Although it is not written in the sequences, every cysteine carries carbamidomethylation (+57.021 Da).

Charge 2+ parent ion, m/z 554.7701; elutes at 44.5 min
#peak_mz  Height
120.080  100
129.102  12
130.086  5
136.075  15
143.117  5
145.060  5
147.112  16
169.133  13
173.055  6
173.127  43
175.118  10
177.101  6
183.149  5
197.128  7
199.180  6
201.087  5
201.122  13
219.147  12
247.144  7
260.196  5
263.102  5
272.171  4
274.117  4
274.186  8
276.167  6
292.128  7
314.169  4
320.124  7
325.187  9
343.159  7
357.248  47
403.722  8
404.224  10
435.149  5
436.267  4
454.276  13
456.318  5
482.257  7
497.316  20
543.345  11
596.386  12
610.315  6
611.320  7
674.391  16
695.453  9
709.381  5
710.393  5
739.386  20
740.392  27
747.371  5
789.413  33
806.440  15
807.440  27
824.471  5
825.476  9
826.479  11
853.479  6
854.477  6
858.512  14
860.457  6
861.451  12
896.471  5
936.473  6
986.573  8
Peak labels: F immonium (120.080), y1-H2O (129.102), y1-NH3 (130.086), a2 (145.060), y1 (147.112), b2 (173.055), y2 (260.196), a3 (292.128), b3 (320.124), y3 (357.248), b4 (435.149), y4 (456.318), y5 (543.345), y6 (674.391), y7 (789.413), y8 (936.473)
Top hit: DGFDMSVPLK
Assignment confidence: 99%
Modifications: none
Formula: C49H77N11O16S
Calculated mass: 1107.5270 Da
Mass error: -1.3 ppm
Cleavages seen: 8 of 9
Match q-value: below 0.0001
Protein: Centromere/kinetochore protein zw10 homolog (czw-1, Q19642)
Taxon: Caenorhabditis elegans
Measured neutral mass: 1107.526 Da
Residues the ladder does not order: D1-G2

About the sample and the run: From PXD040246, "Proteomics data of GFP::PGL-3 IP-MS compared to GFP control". Material from Caenorhabditis elegans was analysed. Recorded for this sample: material: embryos; treatment: heat stress (26 °C); extract: GFP-Trap immunoprecipitation. The protein sample was treated with trypsin for digestion. The measurements used Orbitrap Exploris 480 as the mass spectrometer and HCD for fragmentation.